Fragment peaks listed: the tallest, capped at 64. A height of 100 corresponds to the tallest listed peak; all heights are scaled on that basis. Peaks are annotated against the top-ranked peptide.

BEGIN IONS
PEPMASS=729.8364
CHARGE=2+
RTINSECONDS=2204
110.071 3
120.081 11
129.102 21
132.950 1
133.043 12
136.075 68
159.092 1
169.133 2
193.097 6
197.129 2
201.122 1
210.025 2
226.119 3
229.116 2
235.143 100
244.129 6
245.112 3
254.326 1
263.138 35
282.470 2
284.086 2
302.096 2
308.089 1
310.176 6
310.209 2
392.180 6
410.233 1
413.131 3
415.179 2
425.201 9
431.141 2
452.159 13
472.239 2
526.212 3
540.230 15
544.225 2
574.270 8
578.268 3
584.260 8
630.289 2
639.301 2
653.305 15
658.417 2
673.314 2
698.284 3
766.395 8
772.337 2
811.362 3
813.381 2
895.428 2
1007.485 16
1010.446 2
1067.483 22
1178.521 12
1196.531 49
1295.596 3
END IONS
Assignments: 136.08 = imm Y, 201.12 = int(VE-CO), 229.12 = int(VE), 235.14 = a2, 244.13 = int(DK), 263.14 = b2, 284.09 = int(EGD-H2O), 302.10 = int(EGD), 310.18 = y2, 392.18 = b3, 415.18 = int(GDEI), 425.20 = y3, 431.14 = int(EGDE), 472.24 = int(LDDK), 540.23 = y4, 630.29 = b11-H2O 2+, 639.30 = b11 2+, 653.31 = y5, 766.40 = y6, 895.43 = y7, 1067.48 = y9, 1178.52 = y10-H2O, 1196.53 = y10, 1295.60 = y11
Peptide call: YVEGDEILDDKY
Est. probability: 0.99
Runners-up: nothing close
Chemical formula: C65H95N13O25; Monoisotopic mass: 1457.6562 Da; Precursor error: +1.4 ppm; Intensity explained: 72%; Residues the ladder does not order: G4-D5

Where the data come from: Venom (10 µg) reduced, alkylated, digested with trypsin/Glu-C/chymotrypsin at high and low ratios (MELD), pooled; nanoLC (HSS T3 C18) on Q Exactive Plus, positive mode, Top12 DDA. Conditions of this sample: organism: Tityus metuendus; material: crude soluble venom; extract: multi-enzymatic limited digestion (trypsin, Glu-C, chymotrypsin); method: nanoLC-MS/MS, Q Exactive Plus, positive mode, DDA Top12. Fragmentation used: HCD.